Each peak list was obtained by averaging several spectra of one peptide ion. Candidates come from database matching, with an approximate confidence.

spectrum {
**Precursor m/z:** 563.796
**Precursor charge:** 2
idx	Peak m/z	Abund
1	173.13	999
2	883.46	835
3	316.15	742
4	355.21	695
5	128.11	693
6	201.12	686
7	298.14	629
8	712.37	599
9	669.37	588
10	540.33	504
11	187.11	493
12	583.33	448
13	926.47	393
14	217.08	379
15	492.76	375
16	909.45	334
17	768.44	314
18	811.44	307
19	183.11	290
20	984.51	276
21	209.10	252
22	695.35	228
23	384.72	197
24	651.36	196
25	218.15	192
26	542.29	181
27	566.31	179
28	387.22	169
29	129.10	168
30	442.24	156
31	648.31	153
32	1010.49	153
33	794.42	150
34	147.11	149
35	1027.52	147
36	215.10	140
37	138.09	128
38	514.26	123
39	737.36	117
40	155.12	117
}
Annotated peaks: 129.10: y1-H2O, 147.11: y1, 173.13: a2, 183.11: b2-H2O, 187.11: internal-DV-CO, 201.12: b2, 209.10: internal-HA, 215.10: internal-DV, 217.08: internal-TD, 218.15: y2, 298.14: b3-H2O, 316.15: b3, 355.21: y3, 514.26: y9²⁺, 566.31: y5-NH3, 583.33: y5, 695.35: y6-NH3, 712.37: y6, 794.42: y7-NH3, 811.44: y7, 909.45: b8, 926.47: y8, 1010.49: y9-NH3, 1027.52: y9
Best candidate: VTDVEGK(+43.01)HAK [very strong, 99%]
Modified residues: carbamylation on K7
Formula: C47H79N15O17
Theoretical neutral mass: 1125.5778 Da
Explained intensity: 64%
From protein: Elongation factor G (fusA, P0A6M8)
Protein positions: 498-507
Taxon: Escherichia coli

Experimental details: Taxon: Escherichia coli. Fragmentation | HCD.